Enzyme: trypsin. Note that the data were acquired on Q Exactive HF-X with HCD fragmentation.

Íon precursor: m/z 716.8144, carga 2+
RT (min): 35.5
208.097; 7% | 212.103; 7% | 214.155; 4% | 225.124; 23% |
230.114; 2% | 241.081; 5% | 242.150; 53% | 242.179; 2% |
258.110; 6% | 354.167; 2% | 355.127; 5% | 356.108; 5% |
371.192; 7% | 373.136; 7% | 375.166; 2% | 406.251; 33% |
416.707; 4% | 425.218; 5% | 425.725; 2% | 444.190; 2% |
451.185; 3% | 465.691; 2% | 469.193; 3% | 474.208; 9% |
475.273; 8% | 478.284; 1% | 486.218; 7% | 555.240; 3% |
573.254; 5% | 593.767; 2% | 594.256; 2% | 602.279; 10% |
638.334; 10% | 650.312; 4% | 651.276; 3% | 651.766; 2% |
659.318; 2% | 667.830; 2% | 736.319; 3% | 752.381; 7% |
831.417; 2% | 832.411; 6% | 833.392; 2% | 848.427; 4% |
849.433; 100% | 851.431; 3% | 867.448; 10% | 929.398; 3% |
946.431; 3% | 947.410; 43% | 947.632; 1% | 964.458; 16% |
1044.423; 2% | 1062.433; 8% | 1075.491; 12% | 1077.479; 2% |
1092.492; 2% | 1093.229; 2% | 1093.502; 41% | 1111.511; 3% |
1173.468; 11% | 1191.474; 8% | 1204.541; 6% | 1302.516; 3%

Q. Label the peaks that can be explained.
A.
* 406.25 = y3 +PQR(+6)
* 573.25 = y4 +S(ph)
* 736.32 = y5 +Y
* 947.41 = y7 +PN
* 474.21 = y7^2+
* 1062.43 = y8 +D
* 1191.47 = y9 +E
* 242.15 = b2 +LQ
* 371.19 = b3 +E
* 486.22 = b4 +D
* 475.27 = y4-H3PO4
* 555.24 = y4-H2O
* 638.33 = y5-H3PO4
* 752.38 = y6-H3PO4
* 849.43 = y7-H3PO4
* 425.22 = y7-H3PO4^2+
* 465.69 = y7-NH3^2+
* 964.46 = y8-H3PO4
* 1044.42 = y8-H2O
* 1093.50 = y9-H3PO4
* 1173.47 = y9-H2O
* 1302.52 = y10-NH3
* 651.28 = y10-H2O^2+
* 651.77 = y10-NH3^2+
* 225.12 = b2-NH3
* 354.17 = b3-NH3
* 469.19 = b4-NH3
* 929.40 = b8-H3PO4
* 214.16 = a2
* 667.83 = precursor-H3PO4^2+
* 212.10 = internal-PN
* 230.11 = internal-QE-CO
* 258.11 = internal-QE
* 355.13 = internal-QED-H2O
* 373.14 = internal-QED
* 375.17 = internal-PNY

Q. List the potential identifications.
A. LQEDPNYS(ph)PQR(+6) [high, 99%]

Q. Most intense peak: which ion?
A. The ion y7-H3PO4 accounts for m/z 849.433: the last 7 residues (PNYSPQR), charge 1+ after loss of phosphoric acid.